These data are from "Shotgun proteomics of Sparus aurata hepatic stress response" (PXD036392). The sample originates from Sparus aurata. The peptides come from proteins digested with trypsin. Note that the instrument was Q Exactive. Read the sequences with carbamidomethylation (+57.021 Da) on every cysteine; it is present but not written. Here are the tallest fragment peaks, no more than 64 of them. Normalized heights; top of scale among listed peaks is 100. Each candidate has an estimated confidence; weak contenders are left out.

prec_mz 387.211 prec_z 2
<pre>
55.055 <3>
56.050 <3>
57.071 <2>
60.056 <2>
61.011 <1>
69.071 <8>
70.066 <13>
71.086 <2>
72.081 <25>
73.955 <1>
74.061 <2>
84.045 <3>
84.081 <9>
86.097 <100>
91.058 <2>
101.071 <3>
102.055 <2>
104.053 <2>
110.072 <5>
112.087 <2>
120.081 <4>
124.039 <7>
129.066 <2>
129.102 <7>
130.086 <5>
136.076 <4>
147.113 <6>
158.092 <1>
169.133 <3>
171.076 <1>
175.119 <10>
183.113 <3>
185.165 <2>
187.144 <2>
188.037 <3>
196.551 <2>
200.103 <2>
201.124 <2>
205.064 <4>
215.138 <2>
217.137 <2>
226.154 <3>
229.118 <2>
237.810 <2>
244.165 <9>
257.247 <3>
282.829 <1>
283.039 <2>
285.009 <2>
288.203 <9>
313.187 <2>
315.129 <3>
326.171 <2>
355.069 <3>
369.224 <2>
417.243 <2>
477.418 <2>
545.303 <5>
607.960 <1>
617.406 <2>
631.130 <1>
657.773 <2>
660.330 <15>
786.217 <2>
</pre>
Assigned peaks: 86.097 imm L/I, 660.330 y6, 175.119 y1, 288.203 y2, 545.303 y5, 101.071 int GA-CO, 84.045 imm E-H2O, 229.118 b2, 112.087 imm R-NH3, 201.124 a2, 102.055 imm E, 129.066 int GA, 417.243 y3, 158.092 y1-NH3
Interpretation: LDGAEIR
Match probability: 95%
Next best: none
Modifications: none
Monoisotopic mass: 772.4079 Da
Explained intensity: 47%
Backbone bonds with an ion: 5 of 6
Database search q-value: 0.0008
Measured neutral mass: 772.407 Da
Residues whose order the peaks leave open: G3-A4